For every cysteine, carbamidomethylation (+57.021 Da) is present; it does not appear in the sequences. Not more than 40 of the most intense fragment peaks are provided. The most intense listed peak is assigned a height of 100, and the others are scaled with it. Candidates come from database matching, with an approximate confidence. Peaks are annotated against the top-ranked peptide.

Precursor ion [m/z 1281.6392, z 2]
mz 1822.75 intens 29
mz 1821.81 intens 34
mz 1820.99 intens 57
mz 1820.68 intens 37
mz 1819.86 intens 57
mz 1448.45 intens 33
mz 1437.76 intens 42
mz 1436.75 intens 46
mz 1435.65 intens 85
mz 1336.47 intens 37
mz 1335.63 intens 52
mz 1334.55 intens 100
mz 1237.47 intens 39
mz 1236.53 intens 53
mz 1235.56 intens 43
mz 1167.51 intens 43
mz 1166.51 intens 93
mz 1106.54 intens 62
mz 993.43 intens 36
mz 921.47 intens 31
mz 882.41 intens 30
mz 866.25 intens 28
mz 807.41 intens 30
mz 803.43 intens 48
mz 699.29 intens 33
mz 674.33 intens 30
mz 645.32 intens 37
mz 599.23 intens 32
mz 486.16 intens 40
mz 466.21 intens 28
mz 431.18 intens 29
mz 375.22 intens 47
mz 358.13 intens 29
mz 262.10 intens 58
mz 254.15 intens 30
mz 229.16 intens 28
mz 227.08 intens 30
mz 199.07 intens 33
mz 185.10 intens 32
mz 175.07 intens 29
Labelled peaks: 175.07 (y1), 262.10 (y2), 375.22 (y3), 674.33 (y5), 803.43 (y6), 1106.54 (y9), 1235.56 (y10), 1334.55 (y11), 358.13 (y3-NH3), 882.41 (b8-H2O), 1335.63 (y11 iso1)
Candidate: TSLDNQQLSQIVETSDEWIISR
Chance of being right: 90%
Modified residues: none; Calculated mass: 2561.2609 Da; Mass error: +1.1 ppm; Explained intensity: 31%; Bond coverage: 8 of 21; Protein: Beta-ketoacyl-[acyl-carrier-protein] synthase III (fabH, Q114K0); Residues: 18-39; Protein's organism: Trichodesmium erythraeum; Neutral mass: 2561.264 Da; Order taken from the database: T1-I11, T14-D16, W18-I19

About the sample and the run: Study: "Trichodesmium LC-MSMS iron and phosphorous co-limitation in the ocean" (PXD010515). The sample was taken from Trichodesmium erythraeum IMS101. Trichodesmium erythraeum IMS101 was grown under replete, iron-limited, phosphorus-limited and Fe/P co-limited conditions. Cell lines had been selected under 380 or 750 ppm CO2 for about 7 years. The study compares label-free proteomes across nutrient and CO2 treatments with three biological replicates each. Sample conditions: strain: IMS101. Proteins were proteolysed with trypsin. Spectrometer: Orbitrap Fusion. Expect fragment mass errors of up to 0.5 m/z.